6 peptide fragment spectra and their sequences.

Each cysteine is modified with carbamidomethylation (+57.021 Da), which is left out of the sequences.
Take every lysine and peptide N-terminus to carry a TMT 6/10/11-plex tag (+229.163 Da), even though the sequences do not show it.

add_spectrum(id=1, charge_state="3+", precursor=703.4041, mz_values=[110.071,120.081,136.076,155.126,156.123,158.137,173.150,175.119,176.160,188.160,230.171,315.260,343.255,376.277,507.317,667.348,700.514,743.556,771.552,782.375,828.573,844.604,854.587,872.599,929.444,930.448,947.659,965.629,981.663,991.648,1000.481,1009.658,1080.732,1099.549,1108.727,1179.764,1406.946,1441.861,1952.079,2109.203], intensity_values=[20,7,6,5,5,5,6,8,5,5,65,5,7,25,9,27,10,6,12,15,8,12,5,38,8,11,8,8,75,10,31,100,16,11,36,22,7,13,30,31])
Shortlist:
1. IKATHVAFDCMK	0.99
Modifications: only the fixed ones; Mass error: +0.7 ppm; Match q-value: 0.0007; From protein: 1-acyl-sn-glycerol-3-phosphate acyltransferase epsilon (AGPAT5, Q9NUQ2); Observed mass: 2107.190 Da; Residues whose order the peaks leave open: none
Ion assignments:
- imm H, 110.071
- imm F, 120.081
- whole tag, 230.171
- a1, 315.260
- b1, 343.255
- y1, 376.277
- y2, 507.317
- y3, 667.348
- b2, 700.514
- a3, 743.556
- b3, 771.552
- y4, 782.375
- a4, 844.604
- b4-18, 854.587
- b4, 872.599
- y5, 929.444
- a5, 981.663
- b5-18, 991.648
- y6, 1000.481
- b5, 1009.658
- a6, 1080.732
- y7, 1099.549
- b6, 1108.727
- b7, 1179.764
- b9, 1441.861

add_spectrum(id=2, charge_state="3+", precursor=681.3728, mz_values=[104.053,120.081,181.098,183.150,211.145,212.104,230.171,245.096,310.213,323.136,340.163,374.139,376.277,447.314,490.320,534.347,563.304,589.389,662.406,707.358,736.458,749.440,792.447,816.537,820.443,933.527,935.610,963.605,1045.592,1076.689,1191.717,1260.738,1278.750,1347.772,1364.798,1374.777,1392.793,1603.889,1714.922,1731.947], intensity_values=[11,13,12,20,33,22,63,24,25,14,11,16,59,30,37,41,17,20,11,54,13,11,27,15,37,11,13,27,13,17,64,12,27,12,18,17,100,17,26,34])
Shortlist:
1. AFDSGIIPM(+15.99)EFVNK	0.99
Modifications: oxidation on M9; Mass error: +0.3 ppm; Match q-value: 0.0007; From protein: ATP-citrate synthase (ACLY, P53396); Observed mass: 2041.097 Da; Residues whose order the peaks leave open: A1-D3, S4-G5, P8-E10
Ion assignments:
- imm M, 104.053
- imm F, 120.081
- whole tag, 230.171
- internal PM(+15.99)E, 374.139
- y1, 376.277
- y2, 490.320
- b3, 563.304
- y3, 589.389
- b5, 707.358
- y4, 736.458
- a6, 792.447
- b6, 820.443
- b7, 933.527
- y7-64, 1045.592
- y10-18, 1374.777

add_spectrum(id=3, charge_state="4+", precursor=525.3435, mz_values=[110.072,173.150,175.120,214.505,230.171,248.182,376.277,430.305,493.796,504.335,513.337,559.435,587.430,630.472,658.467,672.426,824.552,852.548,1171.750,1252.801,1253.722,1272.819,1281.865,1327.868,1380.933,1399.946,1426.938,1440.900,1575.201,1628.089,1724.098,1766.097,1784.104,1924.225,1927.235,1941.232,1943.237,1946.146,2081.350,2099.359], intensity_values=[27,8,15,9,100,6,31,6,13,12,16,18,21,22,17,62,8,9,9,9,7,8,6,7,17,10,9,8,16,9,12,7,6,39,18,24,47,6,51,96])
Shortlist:
1. KAKPVPWVEK	0.90
Modifications: only the fixed ones; Mass error: -1.7 ppm; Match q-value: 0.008; From protein: Replication factor C subunit 4 (RFC4, P35249); Observed mass: 2097.345 Da; Residues whose order the peaks leave open: K3-P4, V5-E9
Ion assignments:
- whole tag, 230.171
- y1, 376.277
- y6(2+), 493.796
- a1, 559.435
- b1, 587.430
- a2, 630.472
- b2, 658.467
- y8, 1440.900

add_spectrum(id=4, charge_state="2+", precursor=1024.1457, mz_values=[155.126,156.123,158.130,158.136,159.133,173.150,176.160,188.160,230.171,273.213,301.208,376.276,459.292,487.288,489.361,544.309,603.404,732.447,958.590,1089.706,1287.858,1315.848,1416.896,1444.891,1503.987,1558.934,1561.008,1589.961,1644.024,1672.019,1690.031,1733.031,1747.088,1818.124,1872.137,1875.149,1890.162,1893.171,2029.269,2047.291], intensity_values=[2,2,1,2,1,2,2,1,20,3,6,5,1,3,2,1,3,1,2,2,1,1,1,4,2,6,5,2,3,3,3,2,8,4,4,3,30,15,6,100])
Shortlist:
1. AWGGKKENLK	0.99
Modifications: only the fixed ones; Mass error: +0.4 ppm; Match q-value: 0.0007; From protein: Fructose-bisphosphate aldolase A (ALDOA, P04075); Observed mass: 2046.277 Da; Residues whose order the peaks leave open: G4-K5
Ion assignments:
- whole tag, 230.171
- a1, 273.213
- b1, 301.208
- y1, 376.276
- a2, 459.292
- b2, 487.288
- y2, 489.361
- b3, 544.309
- y3, 603.404
- y4, 732.447
- b5, 958.590
- y5, 1089.706
- a6, 1287.858
- b6, 1315.848
- a7, 1416.896
- b7, 1444.891
- y7, 1503.987
- b8, 1558.934
- y8, 1561.008
- a9, 1644.024
- b9, 1672.019
- y9, 1747.088
- p, 2047.291

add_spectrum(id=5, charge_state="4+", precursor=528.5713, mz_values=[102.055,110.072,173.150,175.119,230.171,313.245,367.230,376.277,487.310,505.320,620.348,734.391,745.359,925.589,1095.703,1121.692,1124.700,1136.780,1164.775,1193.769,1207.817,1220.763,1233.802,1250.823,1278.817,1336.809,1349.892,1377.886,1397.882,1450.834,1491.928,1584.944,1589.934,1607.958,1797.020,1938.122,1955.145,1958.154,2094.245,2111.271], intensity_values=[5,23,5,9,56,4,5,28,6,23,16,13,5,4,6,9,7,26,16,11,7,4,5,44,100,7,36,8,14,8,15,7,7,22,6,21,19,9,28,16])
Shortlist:
1. KKGYNVNDEK	0.99
Modifications: only the fixed ones; Mass error: +0.1 ppm; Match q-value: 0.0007; From protein: Brain acid soluble protein 1 (BASP1, P80723); Observed mass: 2110.256 Da; Residues whose order the peaks leave open: K1-Y4
Ion assignments:
- imm E, 102.055
- whole tag, 230.171
- y1, 376.277
- y2-18, 487.310
- y2, 505.320
- y3, 620.348
- y4, 734.391
- a4, 1136.780
- b4, 1164.775
- a5, 1250.823
- b5, 1278.817
- a6, 1349.892
- b6, 1377.886
- b7, 1491.928
- b8-17, 1589.934
- p, 2111.271

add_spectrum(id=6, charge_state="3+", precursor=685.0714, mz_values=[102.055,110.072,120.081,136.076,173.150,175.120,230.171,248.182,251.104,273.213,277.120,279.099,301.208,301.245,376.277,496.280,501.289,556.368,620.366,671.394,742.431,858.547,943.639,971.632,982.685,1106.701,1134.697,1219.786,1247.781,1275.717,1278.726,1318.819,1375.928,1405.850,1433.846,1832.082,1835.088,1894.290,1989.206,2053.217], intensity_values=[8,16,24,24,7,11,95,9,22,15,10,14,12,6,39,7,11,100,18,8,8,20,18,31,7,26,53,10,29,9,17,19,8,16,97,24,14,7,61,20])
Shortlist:
1. AAEKLYLADPM(+15.99)K	0.99
Modifications: oxidation on M11; Mass error: +1.3 ppm; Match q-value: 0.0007; From protein: Signal recognition particle 9 kDa protein (SRP9, P49458); Observed mass: 2052.192 Da; Residues whose order the peaks leave open: A2-E3, P10-M11
Ion assignments:
- imm E, 102.055
- imm Y, 136.076
- whole tag, 230.171
- a1, 273.213
- b1, 301.208
- y1, 376.277
- b3, 501.289
- y3-64, 556.368
- y3, 620.366
- y4-64, 671.394
- y5-64, 742.431
- b4, 858.547
- a5, 943.639
- b5, 971.632
- a6, 1106.701
- b6, 1134.697
- a7, 1219.786
- b7, 1247.781
- b8, 1318.819
- a9, 1405.850
- b9, 1433.846
- p, 2053.217

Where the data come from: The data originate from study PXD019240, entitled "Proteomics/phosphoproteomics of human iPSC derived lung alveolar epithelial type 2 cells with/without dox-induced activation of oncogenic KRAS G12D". This one is from Homo sapiens. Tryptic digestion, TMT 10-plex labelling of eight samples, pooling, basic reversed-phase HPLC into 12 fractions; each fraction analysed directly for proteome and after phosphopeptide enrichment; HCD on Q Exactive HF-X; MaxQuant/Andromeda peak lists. The peptides result from digestion with trypsin. Data acquired on Q Exactive HF-X. These are deconvoluted peaks, so an ion of higher charge, the precursor included, can appear at its 1+ m/z.